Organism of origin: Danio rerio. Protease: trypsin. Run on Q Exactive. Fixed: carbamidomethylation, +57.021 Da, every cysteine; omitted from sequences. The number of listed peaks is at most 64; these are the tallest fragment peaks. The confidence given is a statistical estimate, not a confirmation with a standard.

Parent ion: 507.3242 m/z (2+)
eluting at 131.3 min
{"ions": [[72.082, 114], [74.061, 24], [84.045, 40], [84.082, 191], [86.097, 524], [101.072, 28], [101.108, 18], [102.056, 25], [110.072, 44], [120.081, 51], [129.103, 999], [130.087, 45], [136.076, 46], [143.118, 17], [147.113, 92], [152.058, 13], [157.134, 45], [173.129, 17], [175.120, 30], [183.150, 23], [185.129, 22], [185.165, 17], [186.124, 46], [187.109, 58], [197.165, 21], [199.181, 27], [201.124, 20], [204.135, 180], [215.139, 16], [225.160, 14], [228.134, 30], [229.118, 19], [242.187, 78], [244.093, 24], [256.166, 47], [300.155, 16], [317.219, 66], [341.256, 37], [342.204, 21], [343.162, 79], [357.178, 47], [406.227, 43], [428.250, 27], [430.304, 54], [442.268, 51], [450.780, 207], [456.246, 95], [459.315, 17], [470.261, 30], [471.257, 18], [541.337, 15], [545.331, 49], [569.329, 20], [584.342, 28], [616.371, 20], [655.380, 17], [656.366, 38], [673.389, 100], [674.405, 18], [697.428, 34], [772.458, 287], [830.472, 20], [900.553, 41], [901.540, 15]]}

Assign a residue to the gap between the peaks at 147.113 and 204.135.
The match is glycine (G): gap 57.022, residue mass 57.021.

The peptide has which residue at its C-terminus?
K = lysine.

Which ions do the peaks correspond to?
y1	147.113
y2	204.135
y3	317.219
y4	430.304
y5	545.331
y6	673.389
y7	772.458
y8	900.553
y8++	450.780
b2	242.187
b3	341.256
b5	584.342
b6	697.428
y1-H2O	129.103
y1-NH3	130.087
y2-H2O	186.124
y2-NH3	187.109
y6-H2O	655.380
y6-NH3	656.366
y8-NH3++	442.268
b2-NH3	225.160
int(DL-CO)	201.124
int(VQ)	228.134
int(DL)	229.118
int(QD)	244.093
int(DLI)	342.204
int(VQD)	343.162
int(QDL)	357.178
int(VQDL)	456.246
int(QDLI)	470.261
int(KVQD)	471.257
immonium V	72.082
immonium Q-NH3	84.045
immonium K-NH3	84.082
immonium L/I	86.097
immonium Q	101.072
immonium K	101.108

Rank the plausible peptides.
* IKVQDLIGK: 90%

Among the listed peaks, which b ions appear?
b2, b3, b5 and b6.

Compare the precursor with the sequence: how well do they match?
That is an error of +5.7 ppm, since the calculated m/z is 507.3213.

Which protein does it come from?
Troponin I type 2B (skeletal, fast), Tandem duplicate 2 (tnni2b.2, Q6DHP2), residues 94 to 102.